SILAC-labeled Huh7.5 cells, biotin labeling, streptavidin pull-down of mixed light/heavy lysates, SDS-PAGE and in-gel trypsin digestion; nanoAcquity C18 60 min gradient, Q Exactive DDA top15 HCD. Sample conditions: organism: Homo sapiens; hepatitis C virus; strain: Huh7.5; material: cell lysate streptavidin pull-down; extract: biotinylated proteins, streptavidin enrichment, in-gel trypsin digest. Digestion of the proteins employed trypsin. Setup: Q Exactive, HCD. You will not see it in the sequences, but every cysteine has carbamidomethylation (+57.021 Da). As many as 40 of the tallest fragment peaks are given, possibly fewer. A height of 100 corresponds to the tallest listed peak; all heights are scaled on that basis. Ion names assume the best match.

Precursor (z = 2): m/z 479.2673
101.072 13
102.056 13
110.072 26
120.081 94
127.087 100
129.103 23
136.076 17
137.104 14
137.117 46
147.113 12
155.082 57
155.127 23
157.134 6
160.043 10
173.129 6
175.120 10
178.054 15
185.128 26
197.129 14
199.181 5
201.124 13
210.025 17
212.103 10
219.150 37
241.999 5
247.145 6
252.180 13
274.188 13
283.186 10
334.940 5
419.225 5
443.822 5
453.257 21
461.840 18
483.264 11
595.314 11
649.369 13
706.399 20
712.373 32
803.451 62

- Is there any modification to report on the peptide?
  Yes. Modification entry: a heavy SILAC label on K11.

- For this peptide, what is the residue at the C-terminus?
  Residue: lysine (K).

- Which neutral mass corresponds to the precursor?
  Multiplying (m/z − 1.00728) by 2 gives a neutral mass of 956.520 Da.

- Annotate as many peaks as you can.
  155.13 -> y1 | 453.26 -> y5 | 706.40 -> y8 | 803.45 -> y9 | 155.08 -> b2 | 137.12 -> y1-18 | 127.09 -> a2

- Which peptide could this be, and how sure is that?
  GPPGPVGPSGK(+8.01) (0.99)